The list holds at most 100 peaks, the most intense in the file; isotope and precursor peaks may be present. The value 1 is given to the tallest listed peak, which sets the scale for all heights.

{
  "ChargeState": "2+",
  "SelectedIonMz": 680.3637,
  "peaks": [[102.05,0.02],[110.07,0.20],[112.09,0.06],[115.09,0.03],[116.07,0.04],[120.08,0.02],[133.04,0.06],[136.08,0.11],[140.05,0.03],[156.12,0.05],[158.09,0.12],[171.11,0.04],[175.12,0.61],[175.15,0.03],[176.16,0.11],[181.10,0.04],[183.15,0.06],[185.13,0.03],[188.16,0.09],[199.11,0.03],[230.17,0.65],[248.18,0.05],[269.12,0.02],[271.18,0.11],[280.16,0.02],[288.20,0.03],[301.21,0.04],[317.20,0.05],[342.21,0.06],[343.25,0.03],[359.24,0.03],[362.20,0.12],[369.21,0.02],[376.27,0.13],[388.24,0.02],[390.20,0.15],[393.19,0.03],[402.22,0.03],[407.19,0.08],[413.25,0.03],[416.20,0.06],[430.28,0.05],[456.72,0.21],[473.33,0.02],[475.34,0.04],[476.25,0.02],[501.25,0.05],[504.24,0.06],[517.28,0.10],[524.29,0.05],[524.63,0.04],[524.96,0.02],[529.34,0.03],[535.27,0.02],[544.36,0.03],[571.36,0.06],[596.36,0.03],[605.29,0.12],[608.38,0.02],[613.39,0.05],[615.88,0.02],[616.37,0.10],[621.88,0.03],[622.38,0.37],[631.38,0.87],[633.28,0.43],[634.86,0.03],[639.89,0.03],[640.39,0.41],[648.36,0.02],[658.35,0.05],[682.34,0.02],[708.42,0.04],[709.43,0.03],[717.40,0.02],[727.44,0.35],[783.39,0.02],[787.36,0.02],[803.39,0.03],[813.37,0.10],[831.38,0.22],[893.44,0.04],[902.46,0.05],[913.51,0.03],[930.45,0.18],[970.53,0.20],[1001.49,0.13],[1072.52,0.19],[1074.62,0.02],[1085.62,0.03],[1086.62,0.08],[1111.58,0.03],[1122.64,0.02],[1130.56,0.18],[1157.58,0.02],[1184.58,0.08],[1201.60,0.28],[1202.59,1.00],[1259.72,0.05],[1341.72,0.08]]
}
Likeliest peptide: [TMT6plex]-C[Carbamidomethyl]GGEPTVAALR
ID confidence: secure
Could also be: -
Molecular formula: C54[13C]4H99N16[15N]O18S; Calculated mass: 1358.7179 Da; Mass error: -3.7 ppm; Source protein: Uncharacterized protein (NEMVEDRAFT_v1g244314, A7SCK3); Taxon: Nematostella vectensis; Measured neutral mass: 1358.713 Da; Order not shown by the fragments: P5-T6
Marked peaks: 175.12 -> y1 +R, 288.20 -> y2 +L, 359.24 -> y3 +A, 430.28 -> y4 +A, 529.34 -> y5 +V, 727.44 -> y7 +PT, 913.51 -> y9 +GE, 970.53 -> y10 +G, 390.20 -> b1 +[TMT6plex]-C[Carbamidomethyl], 504.24 -> b3 +GG, 633.28 -> b4 +E, 831.38 -> b6 +PT, 930.45 -> b7 +V, 1001.49 -> b8 +A, 1072.52 -> b9 +A, 158.09 -> y1-NH3, 271.18 -> y2-NH3, 342.21 -> y3-NH3, 413.25 -> y4-NH3, 813.37 -> b6-H2O, 362.20 -> a1, 476.25 -> a3, 605.29 -> a4, 803.39 -> a6, 902.46 -> a7, 369.21 -> internal-PTVA, 102.05 -> Imm-E, 112.09 -> Imm-R-NH3, 133.04 -> Imm-C(cam), 230.17 -> tag ion

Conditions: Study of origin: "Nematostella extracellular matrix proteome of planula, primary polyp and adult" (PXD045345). Sample species: Nematostella vectensis. Sample conditions: material: decellularized mesoglea (extracellular matrix). Peptides were produced with trypsin as the protease. Acquisition instrument: Q Exactive.